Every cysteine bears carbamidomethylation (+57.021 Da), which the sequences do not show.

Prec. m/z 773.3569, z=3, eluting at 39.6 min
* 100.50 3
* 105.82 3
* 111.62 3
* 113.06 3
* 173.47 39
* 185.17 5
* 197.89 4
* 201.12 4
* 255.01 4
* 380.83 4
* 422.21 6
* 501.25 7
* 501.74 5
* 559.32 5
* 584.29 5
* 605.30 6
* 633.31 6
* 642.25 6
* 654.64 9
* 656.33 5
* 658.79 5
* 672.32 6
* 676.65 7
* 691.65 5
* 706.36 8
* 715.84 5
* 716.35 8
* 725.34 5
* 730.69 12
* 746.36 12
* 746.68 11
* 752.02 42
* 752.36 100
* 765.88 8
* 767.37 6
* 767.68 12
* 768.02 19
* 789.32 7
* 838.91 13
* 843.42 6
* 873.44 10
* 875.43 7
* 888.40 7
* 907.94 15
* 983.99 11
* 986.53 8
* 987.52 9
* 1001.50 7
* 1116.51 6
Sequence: DLEM(ox)HFVSNIDGTHM(ox)AEALR
Match probability: 0.90
Modified residues: oxidation on M4 and oxidation on M15
Elemental formula: C97H152N28O34S2
Calculated mass: 2317.0467 Da
Bonds covered: 9 of 19
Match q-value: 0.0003
Source protein: Glucose-6-phosphate isomerase (pgi1, B6JWR1)
Protein positions: 183-202
Neutral mass: 2317.049 Da
Explained peaks:
* 100.50 3 <?>
* 105.82 3 <?>
* 111.62 3 <?>
* 113.06 3 <?>
* 173.47 39 <?>
* 185.17 5 <?>
* 197.89 4 <?>
* 201.12 4 <a2>
* 255.01 4 <?>
* 380.83 4 <?>
* 422.21 6 <y7^2>
* 501.25 7 <y9^2>
* 501.74 5 <?>
* 559.32 5 <y5>
* 584.29 5 <?>
* 605.30 6 <?>
* 633.31 6 <?>
* 642.25 6 <b5>
* 654.64 9 <?>
* 656.33 5 <?>
* 658.79 5 <?>
* 672.32 6 <y12^2>
* 676.65 7 <?>
* 691.65 5 <?>
* 706.36 8 <y6>
* 715.84 5 <y13^2>
* 716.35 8 <y13^2 isotope>
* 725.34 5 <?>
* 730.69 12 <?>
* 746.36 12 <?>
* 746.68 11 <?>
* 752.02 42 <prec-CH4SO^3>
* 752.36 100 <prec-CH4SO^3 isotope>
* 765.88 8 <?>
* 767.37 6 <?>
* 767.68 12 <prec-NH3^3>
* 768.02 19 <?>
* 789.32 7 <b6>
* 838.91 13 <y15^2>
* 843.42 6 <y7>
* 873.44 10 <?>
* 875.43 7 <?>
* 888.40 7 <b7>
* 907.94 15 <?>
* 983.99 11 <?>
* 986.53 8 <?>
* 987.52 9 <?>
* 1001.50 7 <?>
* 1116.51 6 <y10>

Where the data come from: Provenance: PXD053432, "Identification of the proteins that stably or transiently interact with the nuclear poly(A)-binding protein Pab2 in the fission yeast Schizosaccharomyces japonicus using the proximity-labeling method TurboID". Taxon: Schizosaccharomyces japonicus. Protease for the digest: trypsin. Run on Orbitrap Fusion, fragmented with HCD.